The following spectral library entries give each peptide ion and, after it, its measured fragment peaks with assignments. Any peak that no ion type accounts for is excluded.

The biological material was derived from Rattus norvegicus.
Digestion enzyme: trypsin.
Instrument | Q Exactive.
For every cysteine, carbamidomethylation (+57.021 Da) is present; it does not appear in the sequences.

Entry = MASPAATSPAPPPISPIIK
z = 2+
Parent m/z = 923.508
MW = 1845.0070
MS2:
	(129.103,2763) (y1-H2O)
	(130.087,1195) (y1-NH3)
	(147.113,2824) (y1)
	(238.119,1148) (ASP-H2O internal)
	(240.133,2484) (PAA internal)
	(256.130,1936) (ASP internal)
	(260.195,1423) (y2)
	(327.169,1633) (ASPA internal)
	(341.184,1402) (PAAT internal)
	(428.214,1357) (PAATS internal)
	(458.210,1369) (b5)
	(470.337,1880) (y4)
	(529.241,1313) (b6)
	(557.366,1382) (y5)
	(864.557,2203) (y8)
	(961.597,9999) (y9)
	(1129.707,5156) (y11)
	(1216.742,2209) (y12)
	(1317.783,1846) (y13)
//
Probability: 0.99

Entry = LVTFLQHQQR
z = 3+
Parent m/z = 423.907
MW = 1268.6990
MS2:
	(120.081,7198) (imm. F)
	(158.093,718) (y1-NH3)
	(173.128,1672) (VT-CO internal)
	(175.119,4411) (y1)
	(183.112,972) (VT-H2O internal)
	(185.165,9999) (a2)
	(201.123,1664) (VT internal)
	(213.159,2049) (b2)
	(266.125,888) (QH internal)
	(303.174,1624) (y2)
	(405.224,704) (y6^2+)
	(431.238,2740) (y3)
	(529.287,830) (y8^2+)
	(568.297,7709) (y4)
	(679.328,1685) (y5-NH3)
	(696.355,5682) (y5)
	(809.432,4671) (y6)
//
Probability: 0.99

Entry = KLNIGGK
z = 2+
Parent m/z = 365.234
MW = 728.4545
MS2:
	(129.103,9999) (y1-H2O)
	(130.087,2998) (y1-NH3)
	(147.113,3847) (y1)
	(204.135,2202) (y2)
	(226.155,6672) (b4-H2O^2+)
	(261.157,4756) (y3)
	(339.202,1245) (b3-NH3)
	(374.241,2043) (y4)
	(488.280,4189) (y5)
	(601.370,5610) (y6)
//
Probability: 0.99

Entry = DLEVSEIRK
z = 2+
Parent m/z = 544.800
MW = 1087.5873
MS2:
	(129.102,1374) (y1-H2O)
	(147.113,579) (y1)
	(201.122,9999) (a2)
	(229.119,4314) (b2)
	(358.161,2123) (b3)
	(416.294,1251) (y3)
	(421.738,690) (y7-H2O^2+)
	(528.317,471) (y4-NH3)
	(632.373,5190) (y5)
	(731.446,3911) (y6)
	(842.480,603) (y7-H2O)
	(860.488,3613) (y7)
//
Probability: 0.99